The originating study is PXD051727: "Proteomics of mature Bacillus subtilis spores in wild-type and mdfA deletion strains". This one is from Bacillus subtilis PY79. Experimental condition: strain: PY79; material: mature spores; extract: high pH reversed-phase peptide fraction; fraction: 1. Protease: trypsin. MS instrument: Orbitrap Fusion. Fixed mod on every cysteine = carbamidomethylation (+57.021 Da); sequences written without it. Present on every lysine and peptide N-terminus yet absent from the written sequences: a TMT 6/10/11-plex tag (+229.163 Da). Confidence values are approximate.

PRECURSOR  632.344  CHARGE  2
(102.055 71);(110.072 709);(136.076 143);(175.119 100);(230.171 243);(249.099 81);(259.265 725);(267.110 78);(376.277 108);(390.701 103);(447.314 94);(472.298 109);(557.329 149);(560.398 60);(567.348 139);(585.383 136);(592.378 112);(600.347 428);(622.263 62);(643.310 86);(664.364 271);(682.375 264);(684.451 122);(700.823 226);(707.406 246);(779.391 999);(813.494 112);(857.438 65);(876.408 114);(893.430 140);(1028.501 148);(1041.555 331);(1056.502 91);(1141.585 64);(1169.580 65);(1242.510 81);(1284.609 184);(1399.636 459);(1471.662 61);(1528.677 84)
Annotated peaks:
175.12 y1
472.30 b2
585.38 b3
684.45 b4
813.49 b5
857.44 y7-64
600.35 precursor-64^2
102.06 imm E
230.17 tag ion
Top candidate: LELVEM(ox)ER 90%
PTMs: oxidation on M6
Chemical formula: C51[13C]4H95N12[15N]O18S
Intensity explained: 18%
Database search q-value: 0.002
Protein's organism: Bacillus subtilis
Precursor neutral mass: 1262.673 Da
Order taken from the database: L1-E2, M6-E7